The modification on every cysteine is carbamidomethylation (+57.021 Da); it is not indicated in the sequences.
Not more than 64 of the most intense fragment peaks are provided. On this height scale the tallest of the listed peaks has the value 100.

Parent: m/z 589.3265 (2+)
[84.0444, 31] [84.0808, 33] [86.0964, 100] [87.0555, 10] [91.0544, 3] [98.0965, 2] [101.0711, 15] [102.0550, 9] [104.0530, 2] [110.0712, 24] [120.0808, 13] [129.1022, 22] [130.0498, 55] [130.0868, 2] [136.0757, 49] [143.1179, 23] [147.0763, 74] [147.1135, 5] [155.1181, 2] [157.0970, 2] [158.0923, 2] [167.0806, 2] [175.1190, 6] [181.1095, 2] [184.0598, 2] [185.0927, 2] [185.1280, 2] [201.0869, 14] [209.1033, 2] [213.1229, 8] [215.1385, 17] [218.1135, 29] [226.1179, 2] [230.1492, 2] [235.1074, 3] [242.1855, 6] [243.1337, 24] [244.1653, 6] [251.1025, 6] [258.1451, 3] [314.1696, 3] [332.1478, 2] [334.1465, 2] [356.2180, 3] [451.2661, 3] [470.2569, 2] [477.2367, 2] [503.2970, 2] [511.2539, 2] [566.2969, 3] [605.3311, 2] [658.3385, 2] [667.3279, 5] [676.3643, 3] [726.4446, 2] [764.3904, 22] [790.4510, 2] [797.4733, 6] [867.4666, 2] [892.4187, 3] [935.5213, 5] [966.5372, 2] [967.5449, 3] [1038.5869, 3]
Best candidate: IELKLEAYAQ
Estimated confidence: low
Alternative assignments: IEIKLEAYAQ, low
Mass alone cannot separate the I and L versions.
Labelled peaks for the first candidate:
86.10 Imm-L/I
147.08 y1
130.05 y1-NH3
136.08 Imm-Y
84.08 Imm-K-NH3
84.04 Imm-E-H2O
218.11 y2
243.13 b2
215.14 a2
101.07 Imm-Q
201.09 y2-NH3
102.06 Imm-E
242.19 internal LK
797.47 b7
935.52 y8
235.11 internal AY
314.17 internal LEA
356.22 b3
477.24 internal LEAY
726.44 b6
Probable second peptide in the scan: IDHTPVDNLPTDLYR, charge 3, m/z 590.30; its peaks: y1 175.12, y3 451.27, y4 566.30, y6 764.39, b8 892.42

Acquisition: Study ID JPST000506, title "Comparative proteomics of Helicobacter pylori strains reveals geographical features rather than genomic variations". Sample details: organism: Helicobacter pylori. Proteolysis was carried out with trypsin.